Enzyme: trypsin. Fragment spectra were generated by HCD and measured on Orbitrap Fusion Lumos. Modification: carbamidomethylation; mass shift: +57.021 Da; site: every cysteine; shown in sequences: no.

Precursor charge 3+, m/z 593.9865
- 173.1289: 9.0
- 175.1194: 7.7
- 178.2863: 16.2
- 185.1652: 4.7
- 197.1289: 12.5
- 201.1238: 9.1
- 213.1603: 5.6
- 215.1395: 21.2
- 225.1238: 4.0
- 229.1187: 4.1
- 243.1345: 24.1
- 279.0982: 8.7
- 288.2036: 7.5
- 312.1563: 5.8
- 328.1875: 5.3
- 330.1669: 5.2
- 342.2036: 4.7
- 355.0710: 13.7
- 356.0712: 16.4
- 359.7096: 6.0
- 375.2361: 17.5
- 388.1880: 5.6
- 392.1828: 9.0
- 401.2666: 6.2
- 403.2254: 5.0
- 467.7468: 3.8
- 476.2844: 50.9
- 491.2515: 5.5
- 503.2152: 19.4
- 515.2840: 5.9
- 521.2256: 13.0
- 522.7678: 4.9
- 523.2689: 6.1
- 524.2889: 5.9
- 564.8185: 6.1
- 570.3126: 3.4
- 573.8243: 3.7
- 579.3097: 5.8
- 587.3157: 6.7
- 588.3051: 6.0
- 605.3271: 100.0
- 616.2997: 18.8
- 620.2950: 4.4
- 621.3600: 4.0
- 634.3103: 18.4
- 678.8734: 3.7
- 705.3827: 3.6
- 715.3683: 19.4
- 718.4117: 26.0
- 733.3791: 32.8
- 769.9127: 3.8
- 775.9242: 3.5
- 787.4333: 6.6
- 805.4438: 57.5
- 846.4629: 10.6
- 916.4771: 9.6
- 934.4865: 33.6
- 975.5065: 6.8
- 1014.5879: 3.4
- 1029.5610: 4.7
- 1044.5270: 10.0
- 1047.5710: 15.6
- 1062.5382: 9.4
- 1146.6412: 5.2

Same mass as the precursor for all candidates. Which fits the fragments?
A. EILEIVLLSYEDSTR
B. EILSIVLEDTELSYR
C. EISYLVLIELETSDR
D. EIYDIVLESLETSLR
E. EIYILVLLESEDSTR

D

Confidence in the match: 99%
Identified fragments: [(173.13, "internal-SL-CO"), (175.12, "y1"), (185.17, "internal-IV-CO"), (201.12, "internal-SL"), (213.16, "internal-IV"), (215.14, "a2"), (225.12, "b2-H2O"), (229.12, "internal-DI"), (243.13, "b2"), (279.10, "internal-YD"), (288.20, "y2"), (312.16, "internal-LES-H2O"), (328.19, "internal-DIV"), (330.17, "internal-LES"), (342.20, "internal-VLE"), (359.71, "y6++"), (375.24, "y3"), (388.19, "b3-H2O"), (392.18, "internal-IYD"), (403.23, "y7++"), (467.75, "y8++"), (476.28, "y4"), (491.25, "internal-YDIV"), (503.22, "b4-H2O"), (515.28, "y9-H2O++"), (521.23, "b4"), (524.29, "y9++"), (564.82, "y10-H2O++"), (573.82, "y10++"), (587.32, "y5-H2O"), (588.31, "precursor-NH3+++"), (605.33, "y5"), (616.30, "b5-H2O"), (621.36, "y11-H2O++"), (634.31, "b5"), (678.87, "y12-H2O++"), (705.38, "a6"), (715.37, "b6-H2O"), (718.41, "y6"), (733.38, "b6"), (787.43, "y7-H2O"), (805.44, "y7"), (846.46, "b7"), (916.48, "y8-H2O"), (934.49, "y8"), (975.51, "b8"), (1029.56, "y9-H2O"), (1044.53, "b9-H2O"), (1047.57, "y9"), (1062.54, "b9"), (1146.64, "y10")]